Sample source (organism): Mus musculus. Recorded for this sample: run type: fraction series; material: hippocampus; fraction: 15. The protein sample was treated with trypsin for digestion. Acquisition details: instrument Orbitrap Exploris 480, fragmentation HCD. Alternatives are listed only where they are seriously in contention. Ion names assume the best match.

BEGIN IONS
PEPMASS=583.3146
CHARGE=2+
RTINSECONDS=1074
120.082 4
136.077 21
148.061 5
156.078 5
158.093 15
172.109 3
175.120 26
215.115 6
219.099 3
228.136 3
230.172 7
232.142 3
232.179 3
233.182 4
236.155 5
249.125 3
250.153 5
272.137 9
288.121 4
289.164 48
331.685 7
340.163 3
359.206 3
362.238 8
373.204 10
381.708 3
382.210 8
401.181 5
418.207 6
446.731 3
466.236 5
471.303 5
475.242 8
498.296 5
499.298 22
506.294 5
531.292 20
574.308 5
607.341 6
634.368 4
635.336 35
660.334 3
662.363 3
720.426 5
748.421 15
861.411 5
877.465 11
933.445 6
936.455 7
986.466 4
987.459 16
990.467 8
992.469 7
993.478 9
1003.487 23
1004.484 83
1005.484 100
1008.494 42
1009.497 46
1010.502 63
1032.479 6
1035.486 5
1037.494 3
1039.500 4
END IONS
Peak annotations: y1 (175.12) | y2 (232.14) | y3 (289.16) | y4 (418.21) | y5 (531.29) | y6 (660.33) | b1 (362.24) | b3 (506.29) | b4 (635.34) | b5 (748.42) | b6 (877.47) | y1-NH3 (158.09) | y2-NH3 (215.12) | y3-NH3 (272.14) | y4-NH3 (401.18) | a4 (607.34) | a5 (720.43) | parent-H2O^2+ (574.31)
Proposed sequence: (+304.21)-GGSEIEGGR, 99%
Formula: C41[13C]7H81N13[15N]2O18
Precursor error: +7.5 ppm
Intensity explained: 28%
Cleavages seen: 7 of 8
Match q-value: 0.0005
Source protein: CLIP-associating protein 1 (Clasp1, Q80TV8)
Residues: 1227-1235
Taxon: Mus musculus
Residues the ladder does not order: G2-S3